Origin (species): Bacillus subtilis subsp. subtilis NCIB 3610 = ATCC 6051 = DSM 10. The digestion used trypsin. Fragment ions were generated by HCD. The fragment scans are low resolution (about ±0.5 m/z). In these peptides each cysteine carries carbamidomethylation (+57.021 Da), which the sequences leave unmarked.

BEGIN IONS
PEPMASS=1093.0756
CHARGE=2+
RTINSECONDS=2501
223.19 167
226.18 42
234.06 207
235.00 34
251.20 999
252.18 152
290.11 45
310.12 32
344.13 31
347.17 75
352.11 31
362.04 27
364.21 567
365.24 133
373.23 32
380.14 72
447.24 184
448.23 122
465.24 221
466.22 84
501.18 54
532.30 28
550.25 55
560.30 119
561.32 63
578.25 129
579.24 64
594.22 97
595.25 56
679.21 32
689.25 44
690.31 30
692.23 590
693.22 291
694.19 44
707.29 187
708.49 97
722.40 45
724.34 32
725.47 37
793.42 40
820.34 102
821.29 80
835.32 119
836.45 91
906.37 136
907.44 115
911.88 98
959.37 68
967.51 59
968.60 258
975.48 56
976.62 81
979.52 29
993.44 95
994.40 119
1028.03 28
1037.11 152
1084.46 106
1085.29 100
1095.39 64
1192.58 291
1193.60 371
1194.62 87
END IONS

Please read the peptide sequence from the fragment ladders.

The precursor's neutral mass is 2184.137 Da, given m/z 1093.0756 and charge 2+.

y ions: C-terminus first, starting mass water plus a proton (19.018):
y2 290.11: +271.09 = perhaps D + R (order unknown)
y3 347.17: +57.06 = G
y5 595.25: +248.08 = perhaps F + T, or M(+15.99) + T (order unknown)
y6 692.23: +96.98 = P
y7 820.34: +128.11 = K/Q
y8 967.51: +147.17 = F
y9 1095.39: +127.88 = K/Q
y10 1192.58: +97.19 = P
MH+ - last y ion: 992.56 = a stretch that the mass alone does not identify

b ladder as read from the N-terminus, with a proton (1.007) as the base:
b2 251.20: +250.19 = perhaps H + L/I, or S + Y (order unknown)
b3 364.21: +113.01 = L/I
b4 465.24: +101.03 = T
b5 578.25: +113.01 = L/I
b6 707.29: +129.04 = E
b7 835.32: +128.03 = K/Q
b8 906.37: +71.05 = A
b9 993.44: +87.07 = S

Reading, N- to C-terminus: [250.19 Da]LTLE(K/Q)ASP(K/Q)F(K/Q)P[248.08 Da]G[271.09 Da] (unresolved stretches are given as masses). Read L as L or I.

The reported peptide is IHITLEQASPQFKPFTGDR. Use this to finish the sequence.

The gap of 250.19 is IH, calculated 250.143.
The gap of 248.08 is FT, calculated 248.116.
The gap of 271.09 is DR, calculated 271.128.
Whole peptide: calculated 2184.133 Da, measured 2184.137.

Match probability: 99%
Peak labels:
mz,ion
223.19,a2
234.06,b2-NH3
251.20,b2
290.11,y2
347.17,y3
364.21,b3
365.24,b3 isotope
447.24,b4-H2O
465.24,b4
466.22,b4 isotope
550.25,a5
560.30,b5-H2O
578.25,b5
579.24,b5 isotope
595.25,y5
689.25,b6-H2O
692.23,y6
693.22,y6 isotope
707.29,b6
708.49,b6 isotope
820.34,y7
835.32,b7
906.37,b8
967.51,y8
975.48,b9-H2O
993.44,b9
1095.39,y9
1192.58,y10